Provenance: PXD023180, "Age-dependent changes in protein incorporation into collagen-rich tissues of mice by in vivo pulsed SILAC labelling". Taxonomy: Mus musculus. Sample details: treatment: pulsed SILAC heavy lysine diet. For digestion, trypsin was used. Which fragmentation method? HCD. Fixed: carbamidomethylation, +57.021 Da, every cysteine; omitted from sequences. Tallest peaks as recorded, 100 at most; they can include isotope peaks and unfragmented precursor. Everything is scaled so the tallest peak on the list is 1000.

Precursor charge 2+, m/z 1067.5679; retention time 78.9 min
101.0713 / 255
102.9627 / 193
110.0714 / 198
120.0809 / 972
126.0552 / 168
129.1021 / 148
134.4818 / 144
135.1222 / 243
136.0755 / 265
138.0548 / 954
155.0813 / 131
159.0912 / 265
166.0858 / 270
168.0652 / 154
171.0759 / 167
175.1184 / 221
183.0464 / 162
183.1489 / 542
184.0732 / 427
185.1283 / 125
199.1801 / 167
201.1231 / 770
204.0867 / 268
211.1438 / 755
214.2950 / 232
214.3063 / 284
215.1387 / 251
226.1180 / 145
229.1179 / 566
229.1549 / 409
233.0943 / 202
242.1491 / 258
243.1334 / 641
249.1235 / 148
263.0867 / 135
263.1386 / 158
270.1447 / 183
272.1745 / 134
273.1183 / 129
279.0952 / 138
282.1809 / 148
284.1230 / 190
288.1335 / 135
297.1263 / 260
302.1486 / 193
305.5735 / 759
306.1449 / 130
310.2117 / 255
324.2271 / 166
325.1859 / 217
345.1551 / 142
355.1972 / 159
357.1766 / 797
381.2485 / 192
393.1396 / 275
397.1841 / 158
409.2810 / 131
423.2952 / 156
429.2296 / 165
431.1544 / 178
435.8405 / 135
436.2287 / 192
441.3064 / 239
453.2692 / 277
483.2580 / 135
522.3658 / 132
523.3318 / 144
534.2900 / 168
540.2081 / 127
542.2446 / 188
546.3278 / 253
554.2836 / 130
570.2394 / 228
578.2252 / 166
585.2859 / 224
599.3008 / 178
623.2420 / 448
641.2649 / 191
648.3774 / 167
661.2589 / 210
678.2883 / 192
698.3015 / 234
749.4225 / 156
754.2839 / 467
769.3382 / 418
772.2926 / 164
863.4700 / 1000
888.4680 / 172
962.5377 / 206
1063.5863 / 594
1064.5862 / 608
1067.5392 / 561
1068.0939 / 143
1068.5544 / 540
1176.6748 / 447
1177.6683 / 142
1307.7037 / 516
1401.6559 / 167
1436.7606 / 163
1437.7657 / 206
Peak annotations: 175.1184 y1 +R | 436.2287 y3 +NF | 648.3774 y5 +VI | 749.4225 y6 +T | 863.4700 y7 +N | 962.5377 y8 +V | 1063.5863 y9 +T | 1176.6748 y10 +I | 1307.7037 y11 +M | 1436.7606 y12 +E | 229.1179 b2 +DI | 357.1766 b3 +Q | 585.2859 b5 +LD | 201.1231 a2 | 101.0713 imm Q | 120.0809 imm F | 1064.5862 y9 iso1 | 1177.6683 y10 iso1 | 1437.7657 y12 iso1
Candidates, best first:
  DIQLDLEMITVNTVINFR 99%
Modified residues: none
Elemental formula: C94H156N24O30S
Calculated monoisotopic mass: 2133.1140 Da
Cleavages seen: 13 of 17
Protein match: Fibulin-5 (Fbln5, Q9WVH9)
Position in protein: 415-432